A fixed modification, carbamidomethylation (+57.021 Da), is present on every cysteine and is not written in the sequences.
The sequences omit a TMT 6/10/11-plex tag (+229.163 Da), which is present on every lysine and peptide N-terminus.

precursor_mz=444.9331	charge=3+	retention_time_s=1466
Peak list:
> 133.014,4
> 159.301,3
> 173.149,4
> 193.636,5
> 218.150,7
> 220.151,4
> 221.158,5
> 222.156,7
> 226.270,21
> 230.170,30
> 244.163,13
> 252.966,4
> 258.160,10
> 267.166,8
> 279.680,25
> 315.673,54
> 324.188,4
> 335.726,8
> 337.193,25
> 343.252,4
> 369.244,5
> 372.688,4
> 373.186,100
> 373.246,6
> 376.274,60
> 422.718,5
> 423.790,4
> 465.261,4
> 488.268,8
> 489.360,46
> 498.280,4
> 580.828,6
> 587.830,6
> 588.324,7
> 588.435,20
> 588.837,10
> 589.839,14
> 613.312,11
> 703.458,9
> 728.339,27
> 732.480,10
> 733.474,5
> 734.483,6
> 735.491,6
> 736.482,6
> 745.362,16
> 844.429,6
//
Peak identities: y1 (376.27), y2 (489.36), y3 (588.44), y4 (703.46), b1²⁺ (193.64), b2²⁺ (258.16), b3²⁺ (315.67), b4 (745.36), b4²⁺ (373.19), b5 (844.43), b5²⁺ (422.72), y6-H2O²⁺ (465.26), b2-NH3 (498.28), b3-NH3 (613.31), b4-NH3 (728.34), tag ion (230.17)
Proposed sequence: REDDVIK
Est. probability: 99%
Modifications: only the fixed ones; Elemental formula: C52[13C]8H103N13[15N]2O18; Monoisotopic mass: 1331.7815 Da; Mass error: -3.0 ppm; Matched intensity: 62%; Cleavages seen: 6 of 6; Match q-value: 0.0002; From protein: Pseudouridylate synthase TRUB1 (TRUB1, Q8WWH5); Protein positions: 341-347; Taxon: Homo sapiens

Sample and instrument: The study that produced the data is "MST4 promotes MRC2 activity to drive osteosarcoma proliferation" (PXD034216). The sample derives from Homo sapiens. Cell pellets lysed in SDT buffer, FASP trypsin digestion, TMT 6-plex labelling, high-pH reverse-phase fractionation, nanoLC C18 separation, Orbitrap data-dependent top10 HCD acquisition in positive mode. Recorded for this sample: strain: SaOS-2; material: osteosarcoma cells; tmt mix: MST4 overexpression and empty vector control, three replicates each. The digest was prepared with trypsin. Which instrument and fragmentation? Orbitrap Fusion and HCD.